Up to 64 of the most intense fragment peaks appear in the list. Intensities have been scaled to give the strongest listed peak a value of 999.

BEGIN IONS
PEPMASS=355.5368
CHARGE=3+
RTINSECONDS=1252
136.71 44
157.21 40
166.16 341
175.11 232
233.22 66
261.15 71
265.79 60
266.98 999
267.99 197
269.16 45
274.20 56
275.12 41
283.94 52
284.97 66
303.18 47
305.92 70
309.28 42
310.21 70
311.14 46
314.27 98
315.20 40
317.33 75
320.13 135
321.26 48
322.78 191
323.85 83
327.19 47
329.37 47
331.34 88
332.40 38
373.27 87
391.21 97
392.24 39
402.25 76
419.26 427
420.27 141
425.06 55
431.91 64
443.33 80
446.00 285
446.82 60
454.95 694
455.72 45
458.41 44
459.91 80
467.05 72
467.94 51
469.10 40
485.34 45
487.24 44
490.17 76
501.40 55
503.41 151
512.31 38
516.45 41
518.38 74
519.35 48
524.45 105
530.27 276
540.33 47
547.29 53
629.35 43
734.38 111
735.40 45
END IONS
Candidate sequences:
#1 RYVVSERR | very high
Modifications: none
Measured neutral mass: 1063.589 Da
Residues the ladder does not order: S5-E6
Labelled peaks: y1 175.11, y2 331.34, y2++ 166.16, y4 547.29, y4++ 274.20, y6++ 373.27, y7++ 454.95, b2 320.13, b3 419.26, b4 518.38, b6 734.38, y2-NH3 314.27, y4-NH3 530.27, b3-NH3 402.25, a3 391.21, b7++ or y7-H2O++ 446.00, b3 isotope 420.27, b6 isotope 735.40

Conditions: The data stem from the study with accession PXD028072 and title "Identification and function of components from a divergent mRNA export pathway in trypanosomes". Species sampled: Trypanosoma cruzi Dm28c. The study looks for protein interactors of the mRNA export factors TcSub2 and TceIF4AIII in Trypanosoma cruzi, to find new parts of the trypanosome mRNA maturation and export machinery. Each bait purification is paired with a wild-type control purification. Recorded for this sample: strain: Dm28c; treatment: pull-down bait TcSub2. The sample was digested using trypsin. Tandem mass spectra were obtained on LTQ Orbitrap XL ETD. Expect fragment mass errors of up to 0.5 m/z.